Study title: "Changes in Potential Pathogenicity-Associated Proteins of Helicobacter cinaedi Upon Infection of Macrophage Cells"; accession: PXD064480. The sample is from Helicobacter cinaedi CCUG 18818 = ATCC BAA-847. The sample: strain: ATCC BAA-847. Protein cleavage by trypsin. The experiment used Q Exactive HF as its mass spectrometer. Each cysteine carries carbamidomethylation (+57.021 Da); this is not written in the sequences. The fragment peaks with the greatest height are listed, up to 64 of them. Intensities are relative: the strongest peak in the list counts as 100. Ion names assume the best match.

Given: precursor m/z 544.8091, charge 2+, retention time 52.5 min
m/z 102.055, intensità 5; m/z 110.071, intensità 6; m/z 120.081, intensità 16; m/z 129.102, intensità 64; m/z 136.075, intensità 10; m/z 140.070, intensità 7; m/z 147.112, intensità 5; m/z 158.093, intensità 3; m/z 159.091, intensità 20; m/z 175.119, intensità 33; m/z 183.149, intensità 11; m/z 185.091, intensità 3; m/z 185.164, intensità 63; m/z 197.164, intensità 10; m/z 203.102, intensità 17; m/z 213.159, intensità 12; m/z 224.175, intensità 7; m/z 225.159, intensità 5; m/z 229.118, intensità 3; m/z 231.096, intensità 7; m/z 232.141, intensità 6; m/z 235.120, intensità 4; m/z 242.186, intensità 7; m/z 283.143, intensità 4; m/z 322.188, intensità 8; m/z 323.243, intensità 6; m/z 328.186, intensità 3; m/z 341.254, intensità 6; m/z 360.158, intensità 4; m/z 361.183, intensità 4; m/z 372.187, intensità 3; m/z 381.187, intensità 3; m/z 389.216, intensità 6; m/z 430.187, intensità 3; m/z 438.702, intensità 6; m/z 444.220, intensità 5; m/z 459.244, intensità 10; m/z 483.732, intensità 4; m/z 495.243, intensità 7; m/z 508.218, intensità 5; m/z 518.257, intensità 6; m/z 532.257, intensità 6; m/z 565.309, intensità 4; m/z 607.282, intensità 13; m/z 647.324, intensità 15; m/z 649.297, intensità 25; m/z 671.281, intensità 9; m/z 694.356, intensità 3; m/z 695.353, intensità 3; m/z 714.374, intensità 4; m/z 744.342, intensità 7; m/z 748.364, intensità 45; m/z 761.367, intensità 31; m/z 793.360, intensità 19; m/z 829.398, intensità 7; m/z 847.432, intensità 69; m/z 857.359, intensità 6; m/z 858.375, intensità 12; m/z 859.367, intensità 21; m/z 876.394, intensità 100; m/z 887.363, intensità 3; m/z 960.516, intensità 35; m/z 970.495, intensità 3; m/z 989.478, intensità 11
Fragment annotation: 847.43 (y7); 748.36 (y6); 960.52 (y8); 175.12 (y1); 649.30 (y5); 242.19 (b2); 224.18 (b2-H2O); 323.24 (b3-H2O); 389.22 (y3); 518.26 (y4); 341.25 (b3); 225.16 (b2-NH3); 102.06 (E immonium); 360.16 (int VME); 372.19 (y3-NH3); 158.09 (y1-NH3)
Top candidate: KLVVMEVDR (confidence 99%)
Modified residues: none | Precursor error: -2.1 ppm | Intensity explained: 31% | Cleavages seen: 7 of 8 | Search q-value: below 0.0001 | From protein: UDP-N-acetylmuramoyl-L-alanyl-D-glutamate--2,6-diaminopimelate ligase (murE, A0ABN0BB76) | Taxon: Helicobacter cinaedi